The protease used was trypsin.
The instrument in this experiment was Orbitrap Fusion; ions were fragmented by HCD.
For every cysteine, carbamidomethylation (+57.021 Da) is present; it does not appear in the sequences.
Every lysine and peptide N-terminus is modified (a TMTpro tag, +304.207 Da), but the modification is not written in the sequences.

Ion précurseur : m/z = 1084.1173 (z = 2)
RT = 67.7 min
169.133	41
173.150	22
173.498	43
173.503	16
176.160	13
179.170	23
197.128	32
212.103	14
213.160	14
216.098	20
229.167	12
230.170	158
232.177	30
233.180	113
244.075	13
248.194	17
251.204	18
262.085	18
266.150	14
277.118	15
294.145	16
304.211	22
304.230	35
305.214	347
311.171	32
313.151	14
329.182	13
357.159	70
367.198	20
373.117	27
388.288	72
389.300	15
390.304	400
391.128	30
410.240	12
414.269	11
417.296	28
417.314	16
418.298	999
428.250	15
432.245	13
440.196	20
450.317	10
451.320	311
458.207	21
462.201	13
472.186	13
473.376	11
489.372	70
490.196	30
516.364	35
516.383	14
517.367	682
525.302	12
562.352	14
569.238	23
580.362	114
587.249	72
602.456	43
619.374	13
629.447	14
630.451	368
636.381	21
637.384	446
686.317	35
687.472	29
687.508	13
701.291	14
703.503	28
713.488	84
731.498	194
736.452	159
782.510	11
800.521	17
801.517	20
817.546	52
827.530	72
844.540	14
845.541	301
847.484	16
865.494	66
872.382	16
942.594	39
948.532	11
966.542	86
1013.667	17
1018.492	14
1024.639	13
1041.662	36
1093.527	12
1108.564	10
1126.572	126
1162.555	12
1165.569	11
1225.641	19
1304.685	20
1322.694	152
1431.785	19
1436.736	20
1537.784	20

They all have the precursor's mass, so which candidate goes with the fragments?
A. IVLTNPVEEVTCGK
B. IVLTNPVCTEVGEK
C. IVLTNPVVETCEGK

Option B, IVLTNPVCTEVGEK.

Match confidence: confident
Interpreted peaks: 451.320 y1; 580.362 y2; 637.384 y3; 736.452 y4; 865.494 y5; 966.542 y6; 1126.572 y7; 1225.641 y8; 1322.694 y9; 1436.736 y10; 1537.784 y11; 418.298 b1; 517.367 b2; 630.451 b3; 731.498 b4; 845.541 b5; 942.594 b6; 1041.662 b7; 1431.785 b10; 562.352 y2-18; 619.374 y3-18; 847.484 y5-18; 948.532 y6-18; 1108.564 y7-18; 1304.685 y9-18; 713.488 b4-18; 827.530 b5-18; 1024.639 b7-17; 390.304 a1; 489.372 a2; 602.456 a3; 703.503 a4; 817.546 a5; 1013.667 a7; 169.133 internal-PV-28; 197.128 internal-PV; 212.103 internal-NP; 213.160 internal-VL; 216.098 internal-TN; 244.075 internal-CT-18; 262.085 internal-CT; 311.171 internal-NPV; 313.151 internal-TNP; 329.182 internal-LTN; 357.159 internal-PVC; 373.117 internal-CTE-18; 391.128 internal-CTE; 428.250 internal-VLTN; 458.207 internal-PVCT; 490.196 internal-VCTE; 587.249 internal-PVCTE; 686.317 internal-PVCTEV; 305.214 intact tag